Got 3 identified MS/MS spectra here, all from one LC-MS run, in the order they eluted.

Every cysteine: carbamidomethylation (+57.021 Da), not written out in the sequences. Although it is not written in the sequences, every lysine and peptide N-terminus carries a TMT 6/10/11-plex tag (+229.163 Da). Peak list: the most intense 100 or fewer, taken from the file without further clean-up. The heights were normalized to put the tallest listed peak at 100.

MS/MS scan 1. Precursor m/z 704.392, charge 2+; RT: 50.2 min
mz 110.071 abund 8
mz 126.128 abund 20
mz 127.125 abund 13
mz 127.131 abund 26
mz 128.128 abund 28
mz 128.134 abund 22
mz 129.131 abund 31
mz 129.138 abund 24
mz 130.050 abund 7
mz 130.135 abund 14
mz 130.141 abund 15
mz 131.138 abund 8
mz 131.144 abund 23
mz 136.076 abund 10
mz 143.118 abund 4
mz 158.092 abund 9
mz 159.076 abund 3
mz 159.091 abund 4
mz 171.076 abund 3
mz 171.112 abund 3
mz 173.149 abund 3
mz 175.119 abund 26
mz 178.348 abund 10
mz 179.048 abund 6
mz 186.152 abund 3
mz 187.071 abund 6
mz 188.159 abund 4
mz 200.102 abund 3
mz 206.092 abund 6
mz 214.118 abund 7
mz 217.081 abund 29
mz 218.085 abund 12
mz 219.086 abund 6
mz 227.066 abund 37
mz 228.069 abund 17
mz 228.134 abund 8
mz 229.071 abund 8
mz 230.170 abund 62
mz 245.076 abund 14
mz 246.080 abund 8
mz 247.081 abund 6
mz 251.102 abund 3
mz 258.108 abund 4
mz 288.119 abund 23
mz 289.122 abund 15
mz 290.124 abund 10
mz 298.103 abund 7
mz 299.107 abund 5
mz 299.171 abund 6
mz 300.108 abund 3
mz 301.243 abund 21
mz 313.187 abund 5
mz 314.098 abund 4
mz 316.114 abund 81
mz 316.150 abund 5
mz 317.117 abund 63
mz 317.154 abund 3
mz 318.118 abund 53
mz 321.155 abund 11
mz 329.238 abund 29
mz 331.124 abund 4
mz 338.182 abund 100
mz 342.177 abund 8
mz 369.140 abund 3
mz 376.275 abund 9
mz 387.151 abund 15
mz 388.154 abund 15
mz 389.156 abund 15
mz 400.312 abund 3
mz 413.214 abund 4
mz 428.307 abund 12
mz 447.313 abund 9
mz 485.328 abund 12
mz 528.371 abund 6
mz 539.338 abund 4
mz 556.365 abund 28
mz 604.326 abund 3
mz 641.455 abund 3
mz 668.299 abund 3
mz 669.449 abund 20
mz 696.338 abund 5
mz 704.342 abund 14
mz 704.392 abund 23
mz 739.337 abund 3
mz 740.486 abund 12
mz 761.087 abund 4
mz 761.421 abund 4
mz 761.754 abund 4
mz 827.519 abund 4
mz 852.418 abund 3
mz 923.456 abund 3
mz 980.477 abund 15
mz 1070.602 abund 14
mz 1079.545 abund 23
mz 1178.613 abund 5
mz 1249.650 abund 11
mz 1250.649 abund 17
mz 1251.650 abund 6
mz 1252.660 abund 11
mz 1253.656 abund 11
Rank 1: VVGALASQDYR (99%)
Labelled peaks:
338.182 → y2+
230.170 → cleaved tag
129.131 → reporter ion
329.238 → b1+
128.128 → reporter ion
556.365 → b4+
175.119 → y1+
127.131 → reporter ion
129.138 → reporter ion
1079.545 → y10+
131.144 → reporter ion
704.392 → prec++
128.134 → reporter ion
301.243 → a1+
126.128 → reporter ion
669.449 → b5+
980.477 → y9+
130.141 → reporter ion
130.135 → reporter ion
1070.602 → b9+
127.125 → reporter ion
485.328 → b3+
740.486 → b6+
428.307 → b2+
321.155 → y2-NH3+
136.076 → immonium Y
158.092 → y1-NH3+
228.134 → int(VGA)
131.138 → reporter ion
528.371 → a4+
313.187 → int(GALA)
827.519 → b7+
331.124 → int(SQD)
641.455 → a5+
739.337 → y6+
400.312 → a2+
668.299 → y5+
852.418 → y7+
923.456 → y8+

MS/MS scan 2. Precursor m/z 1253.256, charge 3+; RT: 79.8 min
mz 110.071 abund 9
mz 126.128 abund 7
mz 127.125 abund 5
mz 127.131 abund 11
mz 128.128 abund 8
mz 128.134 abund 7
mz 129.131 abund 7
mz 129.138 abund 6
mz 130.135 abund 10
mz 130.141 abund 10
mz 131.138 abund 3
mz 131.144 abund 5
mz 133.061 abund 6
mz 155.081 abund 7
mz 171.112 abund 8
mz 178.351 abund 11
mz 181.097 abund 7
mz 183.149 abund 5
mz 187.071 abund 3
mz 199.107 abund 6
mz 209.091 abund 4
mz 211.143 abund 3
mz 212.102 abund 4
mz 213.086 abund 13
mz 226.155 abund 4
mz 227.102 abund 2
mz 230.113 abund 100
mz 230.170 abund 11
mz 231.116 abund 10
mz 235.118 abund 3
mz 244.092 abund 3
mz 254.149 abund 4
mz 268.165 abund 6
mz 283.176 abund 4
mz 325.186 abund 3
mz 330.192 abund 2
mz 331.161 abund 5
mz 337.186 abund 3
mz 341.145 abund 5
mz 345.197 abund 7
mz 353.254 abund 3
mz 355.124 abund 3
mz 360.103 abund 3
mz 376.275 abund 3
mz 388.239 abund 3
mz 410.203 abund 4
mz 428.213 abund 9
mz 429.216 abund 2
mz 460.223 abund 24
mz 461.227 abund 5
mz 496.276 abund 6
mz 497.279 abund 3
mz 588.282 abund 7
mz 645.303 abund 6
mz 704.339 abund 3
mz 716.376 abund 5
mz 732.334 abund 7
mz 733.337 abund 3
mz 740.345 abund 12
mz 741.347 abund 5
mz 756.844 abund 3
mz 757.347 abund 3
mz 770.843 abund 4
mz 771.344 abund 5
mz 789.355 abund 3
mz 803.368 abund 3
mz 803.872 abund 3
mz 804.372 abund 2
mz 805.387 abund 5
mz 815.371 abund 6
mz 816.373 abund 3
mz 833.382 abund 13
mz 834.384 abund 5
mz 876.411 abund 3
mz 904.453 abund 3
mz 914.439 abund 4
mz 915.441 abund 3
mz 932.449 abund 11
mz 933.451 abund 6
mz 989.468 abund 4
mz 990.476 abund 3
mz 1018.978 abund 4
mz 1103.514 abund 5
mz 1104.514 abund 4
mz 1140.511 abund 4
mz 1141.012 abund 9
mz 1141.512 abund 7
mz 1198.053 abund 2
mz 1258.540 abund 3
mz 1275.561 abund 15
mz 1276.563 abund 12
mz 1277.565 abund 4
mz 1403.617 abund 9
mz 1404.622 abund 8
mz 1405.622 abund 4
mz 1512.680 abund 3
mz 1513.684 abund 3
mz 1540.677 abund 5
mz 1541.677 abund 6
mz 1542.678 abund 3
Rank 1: DDQGSTVGNGDQHPLGLDEDLLGPGVAEGEGAPTPN (99%)
Labelled peaks:
230.113 → y2+
460.223 → b2+
1275.561 → b11+
833.382 → b6+
213.086 → y2-NH3+
1276.563 → b11+ iso1
127.131 → reporter ion
230.170 → cleaved tag
932.449 → b7+
231.116 → y2+ iso1
130.141 → reporter ion
130.135 → reporter ion
110.071 → immonium H
428.213 → y4+
1141.012 → b20++ iso1
1403.617 → b12+
1404.622 → b12+ iso1
171.112 → int(LG)
128.128 → reporter ion
1141.512 → b20++ iso2
345.197 → b1+
732.334 → b5+
155.081 → int(GP)
128.134 → reporter ion
129.131 → reporter ion
181.097 → int(PT-H2O)
588.282 → b3+
126.128 → reporter ion
199.107 → int(PT)
1541.677 → b13+ iso1
933.451 → b7+ iso1
645.303 → b4+
496.276 → int(PLGLD)
133.061 → y1+
268.165 → int(PLG)
129.138 → reporter ion
815.371 → b6-H2O+
183.149 → int(PL-CO)
834.384 → b6+ iso1
1103.514 → b9+
461.227 → b2+ iso1
1540.677 → b13+
127.125 → reporter ion
131.144 → reporter ion
805.387 → a6+
771.344 → b13++ iso1
331.161 → y3+
1405.622 → b12+ iso2
212.102 → y2-H2O+
1277.565 → b11+ iso2
914.439 → b7-H2O+
254.149 → int(PGV)
989.468 → b8+
1104.514 → b9+ iso1
410.203 → y4-H2O+
1140.511 → b20++
770.843 → b13++
1258.540 → b11-NH3+
325.186 → int(LGPG)
904.453 → a7+
1513.684 → a13+ iso1
244.092 → int(DQ)
733.337 → b5+ iso1
187.071 → int(EG)
704.339 → a5+
360.103 → int(DED)
1542.678 → b13+ iso2
235.118 → int(HP)
990.476 → b8+ iso1
915.441 → b7-H2O+ iso1
211.143 → int(PL)
131.138 → reporter ion
1512.680 → a13+
816.373 → b6-H2O+ iso1
497.279 → int(PLGLD) iso1
429.216 → y4+ iso1

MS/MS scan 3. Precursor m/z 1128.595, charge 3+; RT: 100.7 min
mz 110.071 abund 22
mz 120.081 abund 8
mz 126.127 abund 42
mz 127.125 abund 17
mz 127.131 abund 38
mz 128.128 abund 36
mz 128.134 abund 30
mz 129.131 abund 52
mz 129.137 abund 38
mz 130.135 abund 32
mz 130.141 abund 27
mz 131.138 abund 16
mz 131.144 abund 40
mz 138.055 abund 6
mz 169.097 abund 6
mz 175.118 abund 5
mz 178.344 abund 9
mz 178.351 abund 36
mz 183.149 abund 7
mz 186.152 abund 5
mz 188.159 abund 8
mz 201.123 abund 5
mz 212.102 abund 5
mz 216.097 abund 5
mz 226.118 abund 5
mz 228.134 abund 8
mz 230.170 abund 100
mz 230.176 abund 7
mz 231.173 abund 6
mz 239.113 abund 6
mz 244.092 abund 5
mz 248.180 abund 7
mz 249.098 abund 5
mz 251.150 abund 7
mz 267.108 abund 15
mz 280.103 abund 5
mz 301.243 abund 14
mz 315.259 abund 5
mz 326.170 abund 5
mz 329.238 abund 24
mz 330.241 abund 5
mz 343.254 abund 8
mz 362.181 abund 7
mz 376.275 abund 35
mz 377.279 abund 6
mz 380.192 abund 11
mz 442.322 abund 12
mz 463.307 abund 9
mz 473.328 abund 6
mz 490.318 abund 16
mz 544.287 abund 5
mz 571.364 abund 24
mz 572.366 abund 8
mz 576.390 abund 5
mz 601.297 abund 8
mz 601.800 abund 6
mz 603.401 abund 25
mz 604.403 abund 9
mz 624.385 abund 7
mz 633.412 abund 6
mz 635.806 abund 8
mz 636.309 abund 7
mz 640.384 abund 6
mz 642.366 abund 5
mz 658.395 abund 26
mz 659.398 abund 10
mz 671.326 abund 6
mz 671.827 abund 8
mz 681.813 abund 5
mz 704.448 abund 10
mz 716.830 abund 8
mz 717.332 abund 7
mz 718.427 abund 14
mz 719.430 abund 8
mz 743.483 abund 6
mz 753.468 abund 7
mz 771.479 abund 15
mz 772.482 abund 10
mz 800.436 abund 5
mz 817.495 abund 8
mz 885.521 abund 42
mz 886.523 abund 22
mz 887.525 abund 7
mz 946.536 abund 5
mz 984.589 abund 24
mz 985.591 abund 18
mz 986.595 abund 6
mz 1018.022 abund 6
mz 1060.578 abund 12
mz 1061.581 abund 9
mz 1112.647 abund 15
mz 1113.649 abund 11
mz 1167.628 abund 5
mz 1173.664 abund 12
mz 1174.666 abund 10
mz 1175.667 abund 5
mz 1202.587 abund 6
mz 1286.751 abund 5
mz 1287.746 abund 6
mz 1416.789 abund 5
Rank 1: VLESINVQM(+15.99)DENTLHEILNEVDLNK (99%)
Labelled peaks:
230.170 → cleaved tag
129.131 → reporter ion
126.127 → reporter ion
885.521 → b6+
131.144 → reporter ion
129.137 → reporter ion
127.131 → reporter ion
128.128 → reporter ion
376.275 → y1+
130.135 → reporter ion
128.134 → reporter ion
130.141 → reporter ion
658.395 → b4+
603.401 → y3+
984.589 → b7+
329.238 → b1+
571.364 → b3+
110.071 → immonium H
886.523 → b6+ iso1
985.591 → b7+ iso1
127.125 → reporter ion
490.318 → y2+
131.138 → reporter ion
1112.647 → b8+
771.479 → b5+
267.108 → int(HE)
301.243 → a1+
718.427 → y4+
1060.578 → y7+
1173.664 → y8+
442.322 → b2+
1113.649 → b8+ iso1
380.192 → int(LHE)
772.482 → b5+ iso1
1174.666 → y8+ iso1
659.398 → b4+ iso1
604.403 → y3+ iso1
1061.581 → y7+ iso1
817.495 → y5+
719.430 → y4+ iso1
228.134 → int(IN)
572.366 → b3+ iso1
251.150 → int(LH)
362.181 → int(LHE-H2O)
753.468 → b5-H2O+
887.525 → b6+ iso2
640.384 → b4-H2O+
377.279 → y1+ iso1
231.173 → cleaved tag iso1
1287.746 → y9+ iso1
986.595 → b7+ iso2
239.113 → int(HE-CO)
743.483 → a5+
1175.667 → y8+ iso2
244.092 → int(EN)
946.536 → y6+
1286.751 → y9+
201.123 → int(SI)
216.097 → int(NT)
249.098 → int(HE-H2O)
330.241 → b1+ iso1

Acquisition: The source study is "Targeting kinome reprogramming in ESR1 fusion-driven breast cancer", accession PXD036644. Species in the dataset: Homo sapiens and Mus musculus. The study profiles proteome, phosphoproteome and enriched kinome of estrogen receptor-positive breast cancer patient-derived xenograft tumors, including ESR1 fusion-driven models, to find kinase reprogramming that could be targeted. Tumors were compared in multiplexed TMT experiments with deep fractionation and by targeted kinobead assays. Sample conditions: material: patient-derived xenograft tumor; clinical group: ER-positive breast cancer; fraction: 04. Enzymatic digestion was performed using trypsin. Instrument and fragmentation method: LTQ Orbitrap, HCD.